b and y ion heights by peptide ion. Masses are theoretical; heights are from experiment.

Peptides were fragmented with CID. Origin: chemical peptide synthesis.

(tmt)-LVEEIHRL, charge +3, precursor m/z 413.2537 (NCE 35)
425.262:1000 [y(3)],700.408:730 [b(4)],571.365:460 [b(3)],
269.677:420 [y(4)^2+],442.323:380 [b(2)],538.346:310 [y(4)],
213.135:260 [y(3)^2+],288.203:180 [y(2)],343.254:170 [b(1)],
334.198:120 [y(5)^2+],667.389:110 [y(5)],813.492:90 [b(5)],
398.719:80 [y(6)^2+],553.830:70 [b(7)^2+],475.779:50 [b(6)^2+],
448.253:20 [y(7)^2+],796.431:20 [y(6)]

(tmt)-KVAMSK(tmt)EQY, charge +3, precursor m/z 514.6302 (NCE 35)
543.279:1000 [y(7)^2+],552.354:543 [b(6)^2+],616.875:500 [b(7)^2+],
680.905:286 [b(8)^2+],528.371:271 [b(3)],507.760:143 [y(6)^2+],
439.182:129 [y(3)],373.725:114 [b(5)^2+],442.240:114 [y(5)^2+],
457.334:114 [b(2)],310.140:86 [y(2)],659.411:86 [b(4)],
182.081:71 [y(1)],330.209:71 [b(4)^2+],883.472:57 [y(5)],
796.440:29 [y(4)],264.689:14 [b(3)^2+],398.724:14 [y(4)^2+],
592.813:14 [y(8)^2+]

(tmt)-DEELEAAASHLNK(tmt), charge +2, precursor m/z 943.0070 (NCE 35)
845.409:1000 [b(5)],603.282:890 [b(3)],827.494:880 [y(5)],
987.483:850 [b(7)],1040.605:850 [y(8)],916.446:840 [b(6)],
898.531:710 [y(6)],1058.520:630 [b(8)],1282.732:550 [y(10)],
740.462:540 [y(4)],969.568:540 [y(7)],716.366:480 [b(4)],
1169.648:450 [y(9)],345.197:390 [b(1)],1145.552:360 [b(9)],
490.319:350 [y(2)],376.276:310 [y(1)],474.240:240 [b(2)],
1395.695:200 [b(11)],1540.817:180 [y(12)],770.912:160 [y(12)^2+],
755.373:150 [b(12)^2+],1411.774:150 [y(11)],1509.738:120 [b(12)],
641.869:80 [y(10)^2+],698.351:40 [b(11)^2+],585.327:20 [y(9)^2+],
706.391:20 [y(11)^2+],449.769:10 [y(6)^2+],485.288:10 [y(7)^2+]

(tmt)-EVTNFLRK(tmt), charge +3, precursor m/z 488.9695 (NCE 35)
376.276:1000 [y(1)],673.372:864 [b(4)],545.316:545 [b(7)^2+],
820.440:455 [b(5)],645.461:409 [y(3)],458.281:364 [b(2)],
359.213:318 [b(1)],559.329:227 [b(3)],396.768:182 [y(4)^2+],
504.314:182 [y(6)^2+],323.234:91 [y(3)^2+],453.790:91 [y(5)^2+],
532.377:91 [y(2)],933.524:91 [b(6)],188.642:45 [y(1)^2+],
792.529:45 [y(4)]

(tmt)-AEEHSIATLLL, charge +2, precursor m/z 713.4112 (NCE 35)
647.864:1000 [b(10)^2+],591.322:377 [b(9)^2+],534.780:312 [b(8)^2+],
484.256:156 [b(7)^2+],696.351:65 [b(4)],896.468:65 [b(6)],
448.737:52 [b(6)^2+],967.505:52 [b(7)],392.195:26 [b(5)^2+],
783.383:26 [b(5)],1068.552:13 [b(8)]

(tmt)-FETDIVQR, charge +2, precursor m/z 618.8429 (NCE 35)
722.356:1000 [b(4)],515.330:965 [y(4)],934.508:228 [b(6)],
835.440:211 [b(5)],731.405:140 [y(6)],1062.567:140 [b(7)],
506.281:123 [b(2)],860.447:88 [y(7)],377.239:70 [b(1)],
607.329:70 [b(3)],175.119:18 [y(1)],315.682:18 [y(5)^2+],
402.246:18 [y(3)],630.357:18 [y(5)]

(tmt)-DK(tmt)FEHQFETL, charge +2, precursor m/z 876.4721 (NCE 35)
760.401:1000 [b(8)^2+],622.345:620 [b(6)^2+],695.880:390 [b(7)^2+],
810.925:320 [b(9)^2+],558.316:210 [b(5)^2+],978.566:200 [b(4)],
1115.625:140 [b(5)],345.197:90 [b(1)],1407.747:80 [y(9)],
774.378:70 [y(6)],704.377:50 [y(9)^2+],849.523:50 [b(3)],
702.455:40 [b(2)],1243.684:20 [b(6)],637.319:10 [y(5)],
1050.489:10 [y(8)],1390.752:10 [b(7)]

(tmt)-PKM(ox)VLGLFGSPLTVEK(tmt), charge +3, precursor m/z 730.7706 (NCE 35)
915.571:1000 [y(6)],638.370:990 [b(10)^2+],566.344:700 [b(8)^2+],
505.318:650 [y(2)],1059.625:450 [y(8)],458.289:410 [y(6)^2+],
604.387:360 [y(3)],705.434:360 [y(4)],492.809:350 [b(7)^2+],
793.963:350 [b(13)^2+],843.497:350 [b(14)^2+],594.854:290 [b(9)^2+],
908.018:280 [b(15)^2+],743.439:250 [b(12)^2+],1275.733:230 [b(10)],
376.276:220 [y(1)],1002.603:190 [y(7)],701.422:150 [b(4)],
1206.693:150 [y(9)],984.611:130 [b(7)],1188.701:120 [b(9)],
603.850:110 [y(9)^2+],818.518:100 [y(5)],686.897:90 [b(11)^2+],
407.757:80 [b(5)^2+],436.267:80 [b(6)^2+],501.805:80 [y(7)^2+],
688.903:80 [y(11)^2+],814.506:80 [b(5)],1131.680:80 [b(8)],
660.392:60 [y(10)^2+],530.316:50 [y(8)^2+],602.353:50 [b(3)],
301.680:40 [b(3)^2+],351.215:40 [b(4)^2+],455.318:40 [b(2)],
745.445:40 [y(12)^2+],871.527:40 [b(6)],1376.799:40 [y(11)],
794.979:20 [y(13)^2+],868.497:10 [y(14)^2+],1319.777:10 [y(10)]

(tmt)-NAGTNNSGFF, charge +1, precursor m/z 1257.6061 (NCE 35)
1092.527:1000 [b(9)],945.459:490 [b(8)],801.405:400 [b(6)],
888.437:340 [b(7)],687.362:240 [b(5)],573.319:100 [b(4)],
415.250:80 [b(2)],472.272:70 [b(3)],843.363:30 [y(8)],
914.400:10 [y(9)]

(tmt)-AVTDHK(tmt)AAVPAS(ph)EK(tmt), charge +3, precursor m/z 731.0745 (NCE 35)
676.409:1000 [b(9)^2+],616.350:580 [b(4)],719.907:520 [y(9)^2+],
788.437:470 [y(10)^2+],672.317:420 [y(3)],626.874:350 [b(8)^2+],
840.407:240 [y(5)],555.837:190 [b(6)^2+],743.354:180 [y(4)],
591.356:170 [b(7)^2+],376.276:150 [y(1)],505.318:150 [y(2)],
760.453:90 [b(11)^2+],908.474:60 [b(13)^2+],896.474:50 [y(12)^2+],
939.475:50 [y(6)],301.207:40 [b(1)],501.323:40 [b(3)],
753.409:40 [b(5)],1010.512:40 [y(7)],1351.810:40 [b(9)],
377.208:30 [b(5)^2+],400.276:30 [b(2)],541.278:30 [y(8)^2+],
843.953:30 [b(12)^2+],845.950:30 [y(11)^2+],946.008:30 [y(13)^2+],
372.181:20 [y(4)^2+],420.707:20 [y(5)^2+],470.241:20 [y(6)^2+],
1081.549:20 [y(8)]

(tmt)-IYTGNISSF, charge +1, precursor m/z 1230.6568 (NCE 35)
778.430:1000 [b(5)],891.514:970 [b(6)],978.546:580 [b(7)],
1065.578:320 [b(8)],506.318:210 [b(2)],607.365:190 [b(3)],
664.387:120 [b(4)],888.410:100 [y(8)],343.254:20 [b(1)],
725.346:10 [y(7)]

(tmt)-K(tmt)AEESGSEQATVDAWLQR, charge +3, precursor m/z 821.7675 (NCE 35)
895.962:1000 [b(13)^2+],702.872:988 [b(9)^2+],673.378:845 [y(5)],
788.405:667 [y(6)],738.391:607 [b(10)^2+],988.521:440 [y(8)],
638.843:381 [b(8)^2+],1059.558:381 [y(9)],887.473:357 [y(7)],
931.481:310 [b(14)^2+],1145.092:262 [b(17)^2+],1060.604:214 [b(6)],
574.322:179 [b(7)^2+],458.779:143 [b(4)^2+],602.341:131 [y(4)],
787.508:131 [b(3)],1024.521:131 [b(15)^2+],530.283:119 [y(9)^2+],
916.550:107 [b(4)],394.258:95 [b(3)^2+],838.449:95 [b(12)^2+],
1187.617:95 [y(10)],444.240:83 [y(7)^2+],502.295:83 [b(5)^2+],
774.376:83 [y(14)^2+],1003.582:83 [b(5)],1081.062:83 [b(16)^2+],
416.262:71 [y(3)],587.428:71 [b(1)],1276.678:71 [b(8)],
658.465:60 [b(2)],1147.636:60 [b(7)],329.736:36 [b(2)^2+],
903.419:36 [y(16)^2+],1404.737:36 [b(9)],303.178:24 [y(2)],
394.706:24 [y(6)^2+],594.312:24 [y(10)^2+],730.860:24 [y(13)^2+],
1316.659:24 [y(11)],1403.691:24 [y(12)],1547.745:24 [y(14)],
1676.787:24 [y(15)],1460.713:12 [y(13)]

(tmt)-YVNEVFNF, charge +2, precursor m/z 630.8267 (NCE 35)
834.456:1000 [b(5)],981.524:520 [b(6)],427.198:220 [y(3)],
280.129:180 [y(2)],735.387:170 [b(4)],1095.567:60 [b(7)],
526.266:50 [y(4)],606.345:30 [b(3)],769.352:20 [y(6)],
393.234:10 [b(1)]

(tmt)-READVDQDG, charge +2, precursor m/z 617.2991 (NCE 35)
458.240:1000 [b(6)^2+],579.783:720 [b(8)^2+],586.351:220 [b(3)],
351.193:160 [b(4)^2+],522.270:110 [b(7)^2+],701.378:80 [b(4)],
915.473:50 [b(6)],386.271:20 [b(1)],400.727:20 [b(5)^2+],
515.314:20 [b(2)],533.220:20 [y(5)],319.125:10 [y(3)],
800.446:10 [b(5)]